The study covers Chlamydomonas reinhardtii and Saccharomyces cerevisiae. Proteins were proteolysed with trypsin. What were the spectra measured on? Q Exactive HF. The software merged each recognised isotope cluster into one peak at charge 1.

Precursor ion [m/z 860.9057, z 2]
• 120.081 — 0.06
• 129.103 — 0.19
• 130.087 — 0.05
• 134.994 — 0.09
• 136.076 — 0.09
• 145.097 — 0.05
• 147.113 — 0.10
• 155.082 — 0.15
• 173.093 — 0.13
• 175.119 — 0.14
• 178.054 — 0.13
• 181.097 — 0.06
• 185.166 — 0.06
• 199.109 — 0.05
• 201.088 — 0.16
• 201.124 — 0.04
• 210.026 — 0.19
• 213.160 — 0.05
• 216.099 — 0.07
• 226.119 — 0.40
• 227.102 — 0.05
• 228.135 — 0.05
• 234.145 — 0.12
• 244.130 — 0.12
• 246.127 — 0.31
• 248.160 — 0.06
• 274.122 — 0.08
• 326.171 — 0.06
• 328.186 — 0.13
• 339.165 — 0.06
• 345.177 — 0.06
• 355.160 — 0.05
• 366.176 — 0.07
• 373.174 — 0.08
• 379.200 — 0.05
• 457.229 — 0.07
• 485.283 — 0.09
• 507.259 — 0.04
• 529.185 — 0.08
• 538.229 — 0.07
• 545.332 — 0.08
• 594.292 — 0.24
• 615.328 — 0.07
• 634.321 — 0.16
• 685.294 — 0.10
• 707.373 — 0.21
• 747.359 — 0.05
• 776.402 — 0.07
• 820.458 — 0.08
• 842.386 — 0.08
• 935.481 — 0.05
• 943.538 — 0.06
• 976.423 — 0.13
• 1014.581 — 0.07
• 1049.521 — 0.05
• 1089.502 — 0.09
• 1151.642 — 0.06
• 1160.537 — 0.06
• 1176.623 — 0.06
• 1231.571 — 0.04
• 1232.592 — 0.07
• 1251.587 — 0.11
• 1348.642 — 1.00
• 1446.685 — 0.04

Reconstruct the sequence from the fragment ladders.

At charge 2+, a precursor m/z of 860.9057 gives a neutral mass of 1719.797 Da.

y series, reading in from the C-terminus, initial value water plus a proton (19.018):
y1 147.113: +128.095 = K
y2 248.160: +101.047 = T
y3 379.200: +131.040 = M
y4 507.259: +128.059 = Q
y5 594.292: +87.033 = S
y6 707.373: +113.081 = L/I
y7 820.458: +113.085 = L/I
y8 935.481: +115.023 = D
y9 1049.521: +114.040 = N
y11 1251.587: +202.066 = a gap (could be A + M, or C + V, or D + S, in either order)
y12 1348.642: +97.055 = P
Difference between MH+ and the last y ion: 372.16 = maybe W + W

The b ladder begins at 1.007 (a proton) and is read from the N-terminus:
b2 173.093: +172.086 = a gap (could be A + T, in either order)
b3 244.130: +71.037 = A
b4 373.174: +129.044 = E

Putting the steps together: <gap 172.086>AEP<gap 202.066>NDLLSQMTK. This is not a full sequence. L is written for L/I.

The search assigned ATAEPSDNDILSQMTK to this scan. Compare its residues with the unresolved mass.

AT accounts for the 172.086 gap (calc. 172.085).
SD accounts for the 202.066 gap (calc. 202.059).
Calculated mass 1719.799 Da; observed 1719.797 Da.

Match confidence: almost certain
Assigned peaks: 147.113 y1, 248.160 y2, 379.200 y3, 507.259 y4, 594.292 y5, 707.373 y6, 820.458 y7, 935.481 y8, 1049.521 y9, 1251.587 y11, 1348.642 y12, 173.093 b2, 244.130 b3, 373.174 b4, 129.103 y1-H2O, 130.087 y1-NH3, 155.082 b2-H2O, 226.119 b3-H2O, 355.160 b4-H2O, 145.097 a2, 345.177 a4, 199.109 EP-CO internal, 201.088 AE internal, 201.124 LS internal, 216.099 SQ internal, 227.102 EP internal, 529.185 PSDND internal